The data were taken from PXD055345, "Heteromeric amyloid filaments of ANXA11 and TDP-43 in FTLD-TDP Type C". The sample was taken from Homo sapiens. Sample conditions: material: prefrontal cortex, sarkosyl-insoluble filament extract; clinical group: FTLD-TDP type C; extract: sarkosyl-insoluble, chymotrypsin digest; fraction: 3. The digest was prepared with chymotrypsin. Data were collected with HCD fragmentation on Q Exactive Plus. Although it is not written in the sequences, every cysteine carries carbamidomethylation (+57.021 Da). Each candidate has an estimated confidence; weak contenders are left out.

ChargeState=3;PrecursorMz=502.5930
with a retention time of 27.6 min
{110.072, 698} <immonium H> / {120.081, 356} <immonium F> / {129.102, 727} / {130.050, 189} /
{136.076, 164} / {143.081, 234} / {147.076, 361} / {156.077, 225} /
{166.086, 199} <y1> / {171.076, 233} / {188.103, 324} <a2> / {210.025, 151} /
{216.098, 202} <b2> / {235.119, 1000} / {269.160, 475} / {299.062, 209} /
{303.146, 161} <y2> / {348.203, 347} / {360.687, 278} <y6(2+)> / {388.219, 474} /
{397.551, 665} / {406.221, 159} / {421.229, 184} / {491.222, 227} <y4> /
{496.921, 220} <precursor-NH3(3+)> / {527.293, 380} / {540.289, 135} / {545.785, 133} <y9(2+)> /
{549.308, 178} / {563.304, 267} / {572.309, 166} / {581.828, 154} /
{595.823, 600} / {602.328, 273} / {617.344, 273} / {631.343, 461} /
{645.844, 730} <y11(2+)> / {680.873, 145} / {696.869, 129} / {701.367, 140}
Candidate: NTSIVRDTKTSHF 99%
Modified residues: none; Error: -4.1 ppm; Explained intensity: 28%; Cleavages seen: 6 of 12; Observed mass: 1504.757 Da; Termini: one end was not made by the enzyme; Stretches of unproven order: N1-T2, S3-I4, V5-D7, T8-K9, T10-S11